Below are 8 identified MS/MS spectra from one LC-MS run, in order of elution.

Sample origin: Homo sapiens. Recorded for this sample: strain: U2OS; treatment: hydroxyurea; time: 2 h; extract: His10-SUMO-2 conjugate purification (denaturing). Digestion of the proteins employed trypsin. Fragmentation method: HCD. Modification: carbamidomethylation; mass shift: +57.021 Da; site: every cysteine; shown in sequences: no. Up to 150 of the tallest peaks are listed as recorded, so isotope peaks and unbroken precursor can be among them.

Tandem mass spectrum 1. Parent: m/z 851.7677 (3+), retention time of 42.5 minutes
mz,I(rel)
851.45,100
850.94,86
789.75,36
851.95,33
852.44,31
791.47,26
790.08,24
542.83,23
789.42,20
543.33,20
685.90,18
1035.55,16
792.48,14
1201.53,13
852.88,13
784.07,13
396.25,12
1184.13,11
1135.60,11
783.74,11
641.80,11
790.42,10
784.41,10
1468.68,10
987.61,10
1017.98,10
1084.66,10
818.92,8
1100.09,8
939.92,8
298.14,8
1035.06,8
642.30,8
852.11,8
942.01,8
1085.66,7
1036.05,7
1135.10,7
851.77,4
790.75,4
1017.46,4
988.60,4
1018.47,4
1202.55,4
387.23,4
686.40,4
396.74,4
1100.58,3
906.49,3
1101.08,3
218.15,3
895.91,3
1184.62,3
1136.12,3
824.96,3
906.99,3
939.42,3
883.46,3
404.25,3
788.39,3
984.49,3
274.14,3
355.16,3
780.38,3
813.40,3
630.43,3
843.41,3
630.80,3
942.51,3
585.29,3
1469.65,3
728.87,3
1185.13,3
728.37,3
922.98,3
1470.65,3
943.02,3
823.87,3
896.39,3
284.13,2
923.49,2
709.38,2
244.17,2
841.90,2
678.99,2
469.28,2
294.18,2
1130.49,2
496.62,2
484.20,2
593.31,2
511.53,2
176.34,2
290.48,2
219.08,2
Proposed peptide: DAPAESVAYHAQNNPPVPPKPQPK at M+1
Confidence: strong
Modifications: none | Theoretical neutral mass: 2551.2819 Da | Intensity explained: 32% | Protein: Activity-dependent neuroprotector homeobox protein (ADNP, Q9H2P0) | Residues: 573-596 | Species: Homo sapiens | Measured neutral mass: 2552.281 Da (M+1 peak) | Order not fixed by the main ion series: D1-A2, S6-V7, H10-N14, P16-V17, P18-K20, P21-Q22, P23-K24
Annotation:
244.17	y2
284.13	b3
298.14	internal PAE
355.16	b4
396.25	y7^2+
396.74	y7^2+ M+1
469.28	y4
484.20	b5
542.83	y10^2+
543.33	y10^2+ M+1
789.42	y22^3+
789.75	y22^3+ M+1
790.08	y22^3+ M+2
791.47	y7
824.96	y15^2+
906.49	y16^2+
906.99	y16^2+ M+1
942.01	y17^2+
942.51	y17^2+ M+1
987.61	y9
1035.06	y19^2+
1084.66	y10
1085.66	y10 M+1
1135.10	y21^2+
1135.60	y21^2+ M+1
1468.68	b14

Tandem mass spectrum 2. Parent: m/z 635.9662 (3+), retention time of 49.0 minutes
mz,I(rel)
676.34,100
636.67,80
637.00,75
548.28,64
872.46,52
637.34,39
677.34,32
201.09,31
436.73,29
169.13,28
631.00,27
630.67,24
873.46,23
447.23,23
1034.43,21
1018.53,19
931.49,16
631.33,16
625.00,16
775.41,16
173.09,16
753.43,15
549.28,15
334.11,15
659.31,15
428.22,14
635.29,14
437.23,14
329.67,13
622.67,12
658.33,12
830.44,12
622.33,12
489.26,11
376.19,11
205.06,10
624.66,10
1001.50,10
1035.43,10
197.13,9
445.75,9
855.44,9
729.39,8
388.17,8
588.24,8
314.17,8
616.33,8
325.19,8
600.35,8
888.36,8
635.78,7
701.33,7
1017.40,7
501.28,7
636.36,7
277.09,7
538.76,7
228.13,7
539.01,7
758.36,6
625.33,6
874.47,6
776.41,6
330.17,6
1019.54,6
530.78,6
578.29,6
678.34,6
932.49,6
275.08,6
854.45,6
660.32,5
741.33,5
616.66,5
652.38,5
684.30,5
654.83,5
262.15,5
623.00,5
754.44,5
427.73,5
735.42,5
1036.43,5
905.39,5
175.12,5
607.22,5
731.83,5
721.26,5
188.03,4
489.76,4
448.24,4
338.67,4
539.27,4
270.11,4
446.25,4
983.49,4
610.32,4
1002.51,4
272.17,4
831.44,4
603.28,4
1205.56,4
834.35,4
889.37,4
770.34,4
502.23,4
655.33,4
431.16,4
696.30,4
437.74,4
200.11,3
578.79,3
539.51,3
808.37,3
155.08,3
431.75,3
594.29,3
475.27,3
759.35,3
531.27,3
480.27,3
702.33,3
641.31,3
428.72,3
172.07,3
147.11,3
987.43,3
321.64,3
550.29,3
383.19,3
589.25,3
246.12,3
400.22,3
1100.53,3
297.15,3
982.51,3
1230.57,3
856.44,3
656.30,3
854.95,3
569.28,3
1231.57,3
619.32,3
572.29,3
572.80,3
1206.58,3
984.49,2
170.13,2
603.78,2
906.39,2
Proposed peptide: AELNCLGM[Oxidation]EPVQTANSR
Confidence: very strong
Modifications: oxidation on M8 | Theoretical neutral mass: 1904.8720 Da | Mass error: +2.5 ppm | Intensity explained: 48% | Protein: Chromodomain-helicase-DNA-binding protein 8 (CHD8, Q9HCK8) | Residues: 2374-2390 | Species: Homo sapiens | Measured neutral mass: 1904.877 Da | Order not fixed by the main ion series: A1-E2, G7-M8, S16-R17
Annotation:
197.13	internal PV
201.09	b2
205.06	internal GM[Oxidation]
228.13	internal LN
262.15	y2
275.08	internal NC
277.09	internal M[Oxidation]E
314.17	b3
325.19	internal PVQ
329.67	y6-18^2+
330.17	y6-18^2+ M+1
334.11	internal GM[Oxidation]E
338.67	y6^2+
376.19	y3
388.17	internal LNC
427.73	y8-18^2+
428.22	b4
436.73	y8^2+
437.23	y8^2+ M+1
437.74	y8^2+ M+2
447.23	y4
448.24	y4 M+1
548.28	y5
549.28	y5 M+1
550.29	y5 M+2
588.24	b5
589.25	b5 M+1
603.28	y11^2+
603.78	y11^2+ M+1
658.33	y6-18
659.31	y6-17
676.34	y6
677.34	y6 M+1
678.34	y6 M+2
684.30	b6-17
701.33	b6
702.33	b6 M+1
741.33	b7-17
775.41	y7
776.41	y7 M+1
854.45	y8-18
872.46	y8
873.46	y8 M+1
874.47	y8 M+2
888.36	b8-17
889.37	b8-17 M+1
905.39	b8
906.39	b8 M+1
983.49	y9-18
984.49	y9-18 M+1
1001.50	y9
1002.51	y9 M+1
1017.40	b9-17
1034.43	b9
1035.43	b9 M+1
1036.43	b9 M+2
1205.56	y11

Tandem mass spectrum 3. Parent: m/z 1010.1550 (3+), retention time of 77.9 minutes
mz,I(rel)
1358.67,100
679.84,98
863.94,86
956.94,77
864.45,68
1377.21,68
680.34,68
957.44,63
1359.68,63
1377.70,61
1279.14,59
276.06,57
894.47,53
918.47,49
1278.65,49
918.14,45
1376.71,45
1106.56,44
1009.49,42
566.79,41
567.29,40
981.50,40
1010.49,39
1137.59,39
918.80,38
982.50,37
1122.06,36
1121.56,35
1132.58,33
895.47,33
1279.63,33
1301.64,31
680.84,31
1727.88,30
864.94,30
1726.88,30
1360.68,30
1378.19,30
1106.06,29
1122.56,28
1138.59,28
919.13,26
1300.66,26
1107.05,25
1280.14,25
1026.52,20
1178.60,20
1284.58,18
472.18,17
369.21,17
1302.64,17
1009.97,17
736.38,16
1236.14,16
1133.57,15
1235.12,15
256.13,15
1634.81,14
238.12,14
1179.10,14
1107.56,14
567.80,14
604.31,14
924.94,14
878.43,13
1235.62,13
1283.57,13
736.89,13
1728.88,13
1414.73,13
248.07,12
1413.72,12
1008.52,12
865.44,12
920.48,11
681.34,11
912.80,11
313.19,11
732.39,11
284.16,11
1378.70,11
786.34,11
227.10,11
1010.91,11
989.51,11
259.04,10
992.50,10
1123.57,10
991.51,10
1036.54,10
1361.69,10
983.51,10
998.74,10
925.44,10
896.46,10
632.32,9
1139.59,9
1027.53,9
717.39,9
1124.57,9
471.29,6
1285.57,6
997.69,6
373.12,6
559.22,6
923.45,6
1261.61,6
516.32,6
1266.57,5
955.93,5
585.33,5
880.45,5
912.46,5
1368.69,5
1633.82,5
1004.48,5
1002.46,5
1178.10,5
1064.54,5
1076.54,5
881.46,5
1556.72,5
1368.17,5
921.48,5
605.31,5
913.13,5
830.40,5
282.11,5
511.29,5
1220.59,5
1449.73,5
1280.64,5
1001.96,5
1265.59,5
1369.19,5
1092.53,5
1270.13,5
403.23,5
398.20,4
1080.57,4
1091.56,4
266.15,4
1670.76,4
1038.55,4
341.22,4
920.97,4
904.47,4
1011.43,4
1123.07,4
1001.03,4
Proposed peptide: DCPVSNINNSSIPSALPEPMTASEAAARK at M+1
Confidence: strong
Modifications: only the fixed ones | Theoretical neutral mass: 3026.4437 Da | Intensity explained: 61% | Protein: BMP-2-inducible protein kinase (BMP2K, Q9NSY1) | Residues: 322-350 | Species: Homo sapiens | Measured neutral mass: 3027.443 Da (M+1 peak) | Order not fixed by the main ion series: D1-C2, N9-S11, P13-A15, P19-M20, T21-A22, S23-E24, A25-K29
Annotation:
227.10	internal PE
238.12	internal PSA-18
248.07	a2
256.13	internal PSA
266.15	internal PVS-18
276.06	b2
284.16	internal PVS
369.21	internal IPSA
373.12	b3
398.20	internal PVSN
472.18	b4
511.29	internal PVSNI
516.32	y5
559.22	b5
566.79	y11^2+
567.29	y11^2+ M+1
567.80	y11^2+ M+2
679.84	y13^2+
680.34	y13^2+ M+1
680.84	y13^2+ M+2
681.34	y13^2+ M+3
732.39	y7
736.38	y14^2+
736.89	y14^2+ M+1
786.34	b7
863.94	y17^2+
864.45	y17^2+ M+1
864.94	y17^2+ M+2
865.44	y17^2+ M+3
904.47	y9
918.14	y27^3+
918.47	y27^3+ M+1
918.80	y27^3+ M+2
919.13	y27^3+ M+3
920.48	y18^2+
1064.54	y21^2+
1121.56	y22^2+
1122.06	y22^2+ M+1
1122.56	y22^2+ M+2
1123.07	y22^2+ M+3
1132.58	y11
1133.57	y11 M+1
1178.10	y23^2+
1178.60	y23^2+ M+1
1179.10	y23^2+ M+2
1235.12	y24^2+
1235.62	y24^2+ M+1
1261.61	y12
1270.13	y25-17^2+
1278.65	y25^2+
1279.14	y25^2+ M+1
1279.63	y25^2+ M+2
1280.14	y25^2+ M+3
1283.57	b12-18
1284.58	b12-18 M+1
1358.67	y13
1359.68	y13 M+1
1360.68	y13 M+2
1361.69	y13 M+3
1368.17	y27-17^2+
1376.71	y27^2+
1377.21	y27^2+ M+1
1377.70	y27^2+ M+2
1378.19	y27^2+ M+3
1556.72	b15
1726.88	y17
1727.88	y17 M+1
1728.88	y17 M+2

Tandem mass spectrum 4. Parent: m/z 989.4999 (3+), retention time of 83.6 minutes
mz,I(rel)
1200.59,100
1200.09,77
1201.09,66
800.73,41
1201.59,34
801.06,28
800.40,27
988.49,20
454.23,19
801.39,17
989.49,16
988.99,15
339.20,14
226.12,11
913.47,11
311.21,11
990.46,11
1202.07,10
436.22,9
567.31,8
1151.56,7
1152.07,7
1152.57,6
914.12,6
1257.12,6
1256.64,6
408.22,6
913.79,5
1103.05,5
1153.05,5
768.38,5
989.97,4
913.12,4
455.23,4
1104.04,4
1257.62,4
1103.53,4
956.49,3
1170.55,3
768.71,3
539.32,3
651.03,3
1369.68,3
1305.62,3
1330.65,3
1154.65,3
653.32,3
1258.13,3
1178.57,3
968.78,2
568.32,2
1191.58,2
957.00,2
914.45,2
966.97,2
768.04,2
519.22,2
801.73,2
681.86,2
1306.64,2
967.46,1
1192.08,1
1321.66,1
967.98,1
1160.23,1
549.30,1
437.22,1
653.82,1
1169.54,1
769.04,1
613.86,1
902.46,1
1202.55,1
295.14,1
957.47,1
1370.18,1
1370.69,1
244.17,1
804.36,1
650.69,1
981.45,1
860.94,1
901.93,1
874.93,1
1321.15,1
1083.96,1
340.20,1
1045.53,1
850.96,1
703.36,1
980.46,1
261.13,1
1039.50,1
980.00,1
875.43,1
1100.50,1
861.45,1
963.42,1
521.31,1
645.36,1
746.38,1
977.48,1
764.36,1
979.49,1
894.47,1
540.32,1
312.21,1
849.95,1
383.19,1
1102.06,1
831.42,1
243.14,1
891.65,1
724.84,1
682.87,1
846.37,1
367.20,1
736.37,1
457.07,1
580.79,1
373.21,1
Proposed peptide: DLPGAIPPPMSAAHQLQAMHAQSAELQR at M+1
Confidence: strong
Modifications: none | Theoretical neutral mass: 2964.4698 Da | Intensity explained: 56% | Protein: Arginine-glutamic acid dipeptide repeats protein (RERE, Q9P2R6) | Residues: 1502-1529 | Species: Homo sapiens | Measured neutral mass: 2965.478 Da (M+1 peak) | Order not fixed by the main ion series: D1-L2, P3-G4, P9-L16, Q17-A18, M19-H20, Q22-R28
Annotation:
226.12	internal PGA
339.20	internal LPGA
340.20	internal LPGA M+1
383.19	b4
436.22	b5-18
437.22	b5-18 M+1
454.23	b5
455.23	b5 M+1
539.32	a6
540.32	a6 M+1
549.30	b6-18
567.31	b6
568.32	b6 M+1
831.42	y7
902.46	y8
913.12	y26^3+
913.47	y26^3+ M+1
1103.05	y20^2+
1151.56	y21^2+
1152.07	y21^2+ M+1
1152.57	y21^2+ M+2
1170.55	y10
1191.58	y22-17^2+
1192.08	y22-17^2+ M+1
1200.09	y22^2+
1200.59	y22^2+ M+1
1201.09	y22^2+ M+2
1201.59	y22^2+ M+3
1202.07	b24-18^2+
1256.64	y23^2+
1369.68	y12
1370.69	y12 M+1

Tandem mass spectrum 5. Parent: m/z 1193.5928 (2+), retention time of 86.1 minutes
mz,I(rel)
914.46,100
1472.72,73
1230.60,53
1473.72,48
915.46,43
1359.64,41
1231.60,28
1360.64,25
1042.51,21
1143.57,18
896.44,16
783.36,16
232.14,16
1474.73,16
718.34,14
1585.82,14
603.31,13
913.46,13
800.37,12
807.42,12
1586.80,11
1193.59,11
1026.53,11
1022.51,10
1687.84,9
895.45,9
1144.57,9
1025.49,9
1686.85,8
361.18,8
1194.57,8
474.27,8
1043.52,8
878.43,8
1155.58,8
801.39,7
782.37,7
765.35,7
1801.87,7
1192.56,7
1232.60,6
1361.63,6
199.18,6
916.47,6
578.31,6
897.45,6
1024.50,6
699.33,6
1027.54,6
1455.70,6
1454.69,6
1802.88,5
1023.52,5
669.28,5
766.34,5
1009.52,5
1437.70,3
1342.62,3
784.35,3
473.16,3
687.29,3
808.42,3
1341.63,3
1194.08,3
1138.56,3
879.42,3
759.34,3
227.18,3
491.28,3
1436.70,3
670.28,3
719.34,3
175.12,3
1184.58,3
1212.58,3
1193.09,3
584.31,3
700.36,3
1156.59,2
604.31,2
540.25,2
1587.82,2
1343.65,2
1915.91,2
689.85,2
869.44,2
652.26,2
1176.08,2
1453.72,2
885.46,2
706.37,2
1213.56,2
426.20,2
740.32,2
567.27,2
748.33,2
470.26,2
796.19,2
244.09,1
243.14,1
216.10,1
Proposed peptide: LIENNDTILESTQPVDELEGR at M+1
Confidence: strong
Modifications: none | Theoretical neutral mass: 2384.1707 Da | Intensity explained: 82% | Protein: Serine protease FAM111A (FAM111A, Q96PZ2) | Residues: 242-262 | Species: Homo sapiens | Measured neutral mass: 2385.171 Da (M+1 peak) | Order not fixed by the main ion series: E3-N4, P14-V15
Annotation:
175.12	y1
199.18	a2
216.10	internal EN-28
227.18	b2
232.14	y2
244.09	internal EN
361.18	y3
470.26	b4
473.16	internal ENND
474.27	y4
567.27	b5-17
584.31	b5
603.31	y5
604.31	y5 M+1
699.33	b6
718.34	y6
719.34	y6 M+1
782.37	b7-18
783.36	b7-17
784.35	b7-17 M+1
800.37	b7
885.46	a8
895.45	b8-18
896.44	b8-17
897.45	b8-17 M+1
913.46	b8
914.46	y8
915.46	y8 M+1
916.47	y8 M+2
1009.52	b9-17
1024.50	y9-18
1025.49	y9-17
1042.51	y9
1043.52	y9 M+1
1138.56	b10-17
1143.57	y10
1144.57	y10 M+1
1155.58	b10
1156.59	b10 M+1
1184.58	precursor-17^2+
1193.09	precursor^2+
1193.59	precursor^2+ M+1
1212.58	y11-18
1213.56	y11-17
1230.60	y11
1231.60	y11 M+1
1232.60	y11 M+2
1341.63	y12-18
1342.62	y12-17
1343.65	b12
1359.64	y12
1360.64	y12 M+1
1361.63	y12 M+2
1453.72	b13-18
1454.69	b13-17
1455.70	y13-17
1472.72	y13
1473.72	y13 M+1
1474.73	y13 M+2
1585.82	y14
1686.85	y15
1801.87	y16
1802.88	y16 M+1
1915.91	y17

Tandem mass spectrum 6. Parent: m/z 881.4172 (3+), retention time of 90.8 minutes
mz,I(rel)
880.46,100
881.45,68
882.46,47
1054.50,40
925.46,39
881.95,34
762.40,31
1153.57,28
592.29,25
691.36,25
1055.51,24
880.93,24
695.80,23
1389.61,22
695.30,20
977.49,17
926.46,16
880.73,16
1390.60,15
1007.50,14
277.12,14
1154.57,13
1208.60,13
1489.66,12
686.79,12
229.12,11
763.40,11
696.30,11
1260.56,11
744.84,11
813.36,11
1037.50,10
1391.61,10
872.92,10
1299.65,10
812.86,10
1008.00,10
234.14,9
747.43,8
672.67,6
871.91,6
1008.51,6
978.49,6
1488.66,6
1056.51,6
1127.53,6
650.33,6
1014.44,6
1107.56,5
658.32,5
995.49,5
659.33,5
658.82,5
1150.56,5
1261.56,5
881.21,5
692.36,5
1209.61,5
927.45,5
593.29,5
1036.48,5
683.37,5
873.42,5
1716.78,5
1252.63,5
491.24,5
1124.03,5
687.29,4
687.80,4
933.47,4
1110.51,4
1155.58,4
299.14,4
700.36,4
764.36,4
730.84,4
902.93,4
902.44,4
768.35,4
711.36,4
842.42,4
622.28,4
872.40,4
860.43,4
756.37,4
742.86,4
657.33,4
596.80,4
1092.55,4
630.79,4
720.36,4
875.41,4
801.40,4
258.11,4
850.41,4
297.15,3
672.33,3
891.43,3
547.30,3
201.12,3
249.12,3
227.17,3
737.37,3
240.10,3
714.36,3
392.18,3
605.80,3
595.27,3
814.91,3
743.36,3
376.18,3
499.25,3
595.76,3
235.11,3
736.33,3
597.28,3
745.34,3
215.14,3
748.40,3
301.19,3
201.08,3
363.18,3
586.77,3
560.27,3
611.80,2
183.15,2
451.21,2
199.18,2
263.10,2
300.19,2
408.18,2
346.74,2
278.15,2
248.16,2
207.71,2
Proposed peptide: FDLVYHNENGAEVVEYAVTQESK at M+1
Confidence: strong
Modifications: none | Theoretical neutral mass: 2640.2344 Da | Intensity explained: 41% | Protein: Coilin (COIL, P38432) | Residues: 527-549 | Species: Homo sapiens | Measured neutral mass: 2641.230 Da (M+1 peak) | Order not fixed by the main ion series: F1-D2, V4-G10, S22-K23
Annotation:
201.08	internal AE
201.12	internal VT
229.12	internal DL
234.14	y2
235.11	a2
240.10	internal QE-18
258.11	internal QE
263.10	b2
363.18	y3
376.18	b3
392.18	internal VEY
491.24	y4
592.29	y5
593.29	y5 M+1
595.27	b10^2+
595.76	b10^2+ M+1
622.28	b11-17^2+
630.79	b11^2+
686.79	b12-17^2+
687.29	b12-17^2+ M+1
691.36	y6
692.36	y6 M+1
695.30	b12^2+
695.80	b12^2+ M+1
696.30	b12^2+ M+2
736.33	b13-17^2+
744.84	b13^2+
745.34	b13^2+ M+1
762.40	y7
763.40	y7 M+1
875.41	precursor-17^3+
925.46	y8
926.46	y8 M+1
1036.48	y9-18
1054.50	y9
1055.51	y9 M+1
1056.51	y9 M+2
1153.57	y10
1154.57	y10 M+1
1155.58	y10 M+2
1252.63	y11
1260.56	b11
1261.56	b11 M+1
1389.61	b12
1488.66	b13
1489.66	b13 M+1
1716.78	b15

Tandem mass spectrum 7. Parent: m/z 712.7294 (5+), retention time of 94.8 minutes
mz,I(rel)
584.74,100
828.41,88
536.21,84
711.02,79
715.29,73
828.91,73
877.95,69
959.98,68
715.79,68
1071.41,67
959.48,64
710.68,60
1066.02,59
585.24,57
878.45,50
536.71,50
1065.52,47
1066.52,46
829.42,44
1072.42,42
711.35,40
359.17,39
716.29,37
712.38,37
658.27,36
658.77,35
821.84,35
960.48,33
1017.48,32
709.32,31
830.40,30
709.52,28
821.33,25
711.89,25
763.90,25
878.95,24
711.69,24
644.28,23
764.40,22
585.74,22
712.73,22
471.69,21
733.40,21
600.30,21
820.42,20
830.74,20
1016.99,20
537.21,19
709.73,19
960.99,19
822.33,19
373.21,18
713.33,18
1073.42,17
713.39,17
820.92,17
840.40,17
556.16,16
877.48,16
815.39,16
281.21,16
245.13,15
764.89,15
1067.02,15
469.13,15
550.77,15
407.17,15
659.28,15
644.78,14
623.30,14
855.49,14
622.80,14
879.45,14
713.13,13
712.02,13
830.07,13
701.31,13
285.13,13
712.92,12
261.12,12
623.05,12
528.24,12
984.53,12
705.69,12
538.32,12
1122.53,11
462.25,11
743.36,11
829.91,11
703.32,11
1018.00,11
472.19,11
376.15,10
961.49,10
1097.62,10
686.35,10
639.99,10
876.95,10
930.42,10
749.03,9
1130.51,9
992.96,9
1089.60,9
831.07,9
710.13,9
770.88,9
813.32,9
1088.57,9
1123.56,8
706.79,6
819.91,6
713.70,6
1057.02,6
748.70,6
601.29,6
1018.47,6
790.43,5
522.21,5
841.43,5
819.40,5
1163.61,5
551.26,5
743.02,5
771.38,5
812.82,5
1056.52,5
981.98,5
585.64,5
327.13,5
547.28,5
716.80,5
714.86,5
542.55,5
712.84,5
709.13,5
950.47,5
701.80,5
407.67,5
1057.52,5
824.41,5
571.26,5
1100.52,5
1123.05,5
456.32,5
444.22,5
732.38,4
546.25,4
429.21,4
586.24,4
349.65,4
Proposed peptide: HFFHEDEEPFNPDYVEVDRILDESHSIDK at M+1
Confidence: strong
Modifications: none | Theoretical neutral mass: 3557.6012 Da | Intensity explained: 69% | Protein: Chromodomain-helicase-DNA-binding protein 8 (CHD8, Q9HCK8) | Residues: 710-738 | Species: Homo sapiens | Measured neutral mass: 3558.611 Da (M+1 peak) | Order not fixed by the main ion series: H1-F2, F3-E5, V17-L21, S24-H25, S26-K29
Annotation:
245.13	internal PF
285.13	b2
327.13	internal NPD
349.65	b5^2+
359.17	internal PFN
376.15	internal PDY
407.17	b6^2+
407.67	b6^2+ M+1
462.25	y4
471.69	b7^2+
472.19	b7^2+ M+1
536.21	b8^2+
536.71	b8^2+ M+1
537.21	b8^2+ M+2
584.74	b9^2+
585.24	b9^2+ M+1
585.64	y15^3+
585.74	b9^2+ M+2
639.99	y16^3+
658.27	b10^2+
658.77	b10^2+ M+1
686.35	y6
703.32	internal PDYVEV
706.79	b11-17^2+
709.13	precursor-17^5+
710.68	y18^3+
711.02	y18^3+ M+1
711.35	y18^3+ M+2
711.69	y18^3+ M+3
715.29	b11^2+
715.79	b11^2+ M+1
716.29	b11^2+ M+2
716.80	b11^2+ M+3
748.70	y19^3+
749.03	y19^3+ M+1
763.90	y13^2+
764.40	y13^2+ M+1
764.89	y13^2+ M+2
812.82	b13-17^2+
813.32	b6
815.39	y7
819.40	y14-18^2+
819.91	y14-18^2+ M+1
821.33	b13^2+
828.41	y14^2+
828.91	y14^2+ M+1
829.42	y14^2+ M+2
829.91	y14^2+ M+3
830.07	y21^3+
830.40	y21^3+ M+1
830.74	y21^3+ M+2
831.07	y21^3+ M+3
877.95	y15^2+
878.45	y15^2+ M+1
878.95	y15^2+ M+2
879.45	y15^2+ M+3
930.42	y8
950.47	y16-18^2+
959.48	y16^2+
959.98	y16^2+ M+1
960.48	y16^2+ M+2
960.99	y16^2+ M+3
1016.99	y17^2+
1056.52	y18-18^2+
1057.02	y18-18^2+ M+1
1057.52	y18-18^2+ M+2
1065.52	y18^2+
1066.02	y18^2+ M+1
1066.52	y18^2+ M+2
1067.02	y18^2+ M+3
1071.41	b8
1072.42	b8 M+1
1073.42	b8 M+2
1122.53	y19^2+

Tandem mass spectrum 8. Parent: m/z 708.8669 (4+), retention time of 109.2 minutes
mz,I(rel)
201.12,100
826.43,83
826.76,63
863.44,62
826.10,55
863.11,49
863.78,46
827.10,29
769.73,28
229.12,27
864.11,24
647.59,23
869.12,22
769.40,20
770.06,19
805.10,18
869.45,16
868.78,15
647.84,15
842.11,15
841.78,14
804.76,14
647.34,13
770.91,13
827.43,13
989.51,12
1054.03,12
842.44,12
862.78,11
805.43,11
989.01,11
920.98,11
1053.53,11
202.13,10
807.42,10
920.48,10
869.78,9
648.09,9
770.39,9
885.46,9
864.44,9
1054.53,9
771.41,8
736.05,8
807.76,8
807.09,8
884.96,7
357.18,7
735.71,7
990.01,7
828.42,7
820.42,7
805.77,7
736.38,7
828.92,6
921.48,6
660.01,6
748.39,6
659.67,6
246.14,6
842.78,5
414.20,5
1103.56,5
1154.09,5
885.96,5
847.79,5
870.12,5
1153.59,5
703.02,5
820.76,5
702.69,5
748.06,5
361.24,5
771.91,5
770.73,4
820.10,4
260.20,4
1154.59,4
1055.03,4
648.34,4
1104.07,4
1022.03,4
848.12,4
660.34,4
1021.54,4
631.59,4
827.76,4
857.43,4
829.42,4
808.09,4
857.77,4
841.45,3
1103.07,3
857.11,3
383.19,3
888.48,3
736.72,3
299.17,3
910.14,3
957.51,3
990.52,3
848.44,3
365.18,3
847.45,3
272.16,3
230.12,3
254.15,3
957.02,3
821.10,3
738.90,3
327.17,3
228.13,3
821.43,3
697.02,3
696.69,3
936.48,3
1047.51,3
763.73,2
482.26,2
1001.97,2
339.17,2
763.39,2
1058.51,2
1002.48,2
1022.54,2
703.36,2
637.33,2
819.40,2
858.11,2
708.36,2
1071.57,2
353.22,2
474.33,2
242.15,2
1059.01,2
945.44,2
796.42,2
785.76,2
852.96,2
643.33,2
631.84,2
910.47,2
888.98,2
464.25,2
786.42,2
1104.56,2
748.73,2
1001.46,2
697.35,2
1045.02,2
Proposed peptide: DLQGLTVEHAIDSFREGETM[Oxidation]ILTLK
Confidence: very strong
Modifications: oxidation on M20 | Theoretical neutral mass: 2831.4375 Da | Mass error: +0.3 ppm | Intensity explained: 61% | Protein: U4/U6.U5 tri-snRNP-associated protein 1 (SART1, O43290) | Residues: 253-277 | Species: Homo sapiens | Measured neutral mass: 2831.438 Da | Order not fixed by the main ion series: D1-L2, S13-I21, L24-K25
Annotation:
201.12	a2
202.13	a2 M+1
229.12	b2
230.12	b2 M+1
242.15	internal LQ
254.15	internal GLT-18
260.20	y2
272.16	internal GLT
299.17	internal LQG
339.17	b3-18
357.18	b3
361.24	y3
414.20	b4
474.33	y4
659.67	y17^3+
660.01	y17^3+ M+1
660.34	y17^3+ M+2
702.69	y18^3+
703.02	y18^3+ M+1
703.36	y18^3+ M+2
735.71	y19^3+
736.05	y19^3+ M+1
736.38	y19^3+ M+2
736.72	y19^3+ M+3
738.90	y13-64^2+
769.40	y20^3+
769.73	y20^3+ M+1
770.06	y20^3+ M+2
770.39	y20^3+ M+3
770.91	y13^2+
771.41	y13^2+ M+1
771.91	y13^2+ M+2
796.42	y14-64^2+
807.09	y21^3+
807.42	y21^3+ M+1
807.76	y21^3+ M+2
808.09	y21^3+ M+3
826.10	y22^3+
826.43	y22^3+ M+1
826.76	y22^3+ M+2
827.10	y22^3+ M+3
828.42	y14^2+
828.92	y14^2+ M+1
829.42	y14^2+ M+2
852.96	y15-64^2+
868.78	y23^3+
869.12	y23^3+ M+1
869.45	y23^3+ M+2
869.78	y23^3+ M+3
884.96	y15^2+
885.46	y15^2+ M+1
885.96	y15^2+ M+2
888.48	y16-64^2+
888.98	y16-64^2+ M+1
920.48	y16^2+
920.98	y16^2+ M+1
921.48	y16^2+ M+2
957.02	y17-64^2+
957.51	y17-64^2+ M+1
989.01	y17^2+
989.51	y17^2+ M+1
990.01	y17^2+ M+2
990.52	y17^2+ M+3
1047.51	b10-17
1053.53	y18^2+
1054.03	y18^2+ M+1
1054.53	y18^2+ M+2
1055.03	y18^2+ M+3
1103.07	y19^2+
1103.56	y19^2+ M+1
1104.07	y19^2+ M+2
1153.59	y20^2+
1154.09	y20^2+ M+1
1154.59	y20^2+ M+2